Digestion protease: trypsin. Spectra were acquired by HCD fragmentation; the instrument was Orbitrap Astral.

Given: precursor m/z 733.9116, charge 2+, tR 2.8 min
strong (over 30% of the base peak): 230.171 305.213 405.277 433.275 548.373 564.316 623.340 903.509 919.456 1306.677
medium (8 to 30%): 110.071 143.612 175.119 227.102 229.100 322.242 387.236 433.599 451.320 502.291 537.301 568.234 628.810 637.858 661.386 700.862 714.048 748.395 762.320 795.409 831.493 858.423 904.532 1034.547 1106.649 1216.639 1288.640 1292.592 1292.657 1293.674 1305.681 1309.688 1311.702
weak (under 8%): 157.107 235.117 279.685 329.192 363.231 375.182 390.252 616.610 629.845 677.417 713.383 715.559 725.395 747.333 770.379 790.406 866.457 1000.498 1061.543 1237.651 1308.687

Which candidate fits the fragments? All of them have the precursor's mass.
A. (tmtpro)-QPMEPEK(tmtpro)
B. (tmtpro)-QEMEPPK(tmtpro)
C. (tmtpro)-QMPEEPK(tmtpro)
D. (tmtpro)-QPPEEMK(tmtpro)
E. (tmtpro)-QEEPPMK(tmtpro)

C, (tmtpro)-QMPEEPK(tmtpro).

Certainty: 0.98
Ions assigned:
305.213: tag ion
405.277: a1
433.275: b1
451.320: y1
548.373: y2
564.316: b2
677.417: y3
725.395: parent-17^2
790.406: b4
903.509: y5
919.456: b5
1034.547: y6